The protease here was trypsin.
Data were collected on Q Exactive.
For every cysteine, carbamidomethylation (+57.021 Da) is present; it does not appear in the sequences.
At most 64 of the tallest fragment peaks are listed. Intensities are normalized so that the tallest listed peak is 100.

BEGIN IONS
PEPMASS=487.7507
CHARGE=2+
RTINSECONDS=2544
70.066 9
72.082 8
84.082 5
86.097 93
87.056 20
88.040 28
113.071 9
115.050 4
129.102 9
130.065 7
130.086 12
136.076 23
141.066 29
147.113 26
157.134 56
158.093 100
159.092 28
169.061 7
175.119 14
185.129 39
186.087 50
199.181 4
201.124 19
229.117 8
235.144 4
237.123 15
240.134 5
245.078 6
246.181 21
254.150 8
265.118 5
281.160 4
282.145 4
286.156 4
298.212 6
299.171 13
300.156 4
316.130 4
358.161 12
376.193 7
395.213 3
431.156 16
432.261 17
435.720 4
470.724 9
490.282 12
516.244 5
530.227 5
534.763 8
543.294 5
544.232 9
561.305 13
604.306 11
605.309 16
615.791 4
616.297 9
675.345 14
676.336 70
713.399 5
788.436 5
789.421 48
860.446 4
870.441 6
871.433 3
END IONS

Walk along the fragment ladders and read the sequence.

A precursor at m/z 487.7507 with charge 2+ means a neutral mass of 973.487 Da.

y ladder as read from the C-terminus, with water plus a proton (19.018) as the base:
y1 147.113: +128.095 = K
y2 246.181: +99.068 = V
y3 432.261: +186.080 = W
y4 561.305: +129.044 = E
y5 676.336: +115.031 = D
y6 789.421: +113.085 = L/I
y7 860.446: +71.025 = A
Mass difference, last y ion to MH+: 114.05 = N

b series, read from the N-terminus, starting from a proton (1.007):
b2 186.087: +185.080 = a gap consistent with A + N, or G + Q
b3 299.171: +113.084 = L/I

For the matched peptide, NAIDEWVK, the calculated mass is 973.487 Da. These steps cannot tell L from I.

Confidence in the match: almost certain, 99%
Fragment ions: V immonium = 72.08, K-NH3 immonium = 84.08, L/I immonium = 86.10, a1 = 87.06, D immonium = 88.04, y1-H2O = 129.10, y1-NH3 = 130.09, y1 = 147.11, a2 = 158.09, W immonium = 159.09, b2-NH3 = 169.06, b2 = 186.09, internal-ID-CO = 201.12, internal-ID = 229.12, internal-DE = 245.08, y2 = 246.18, y4++ = 281.16, b3-NH3 = 282.15, internal-WV = 286.16, b3 = 299.17, internal-AID = 300.16, internal-EW = 316.13, internal-IDE = 358.16, y6++ = 395.21, internal-DEW = 431.16, y3 = 432.26, internal-DEWV = 530.23, y4-H2O = 543.29, y4 = 561.31, y5 = 676.34, y6 = 789.42, y7 = 860.45
Probable co-eluting peptide: ALLADLSGGR/2 at m/z 486.78, with y1 = 175.12, b2 = 185.13, b3 = 298.21, y4 = 376.19, y6 = 604.31, y7 = 675.35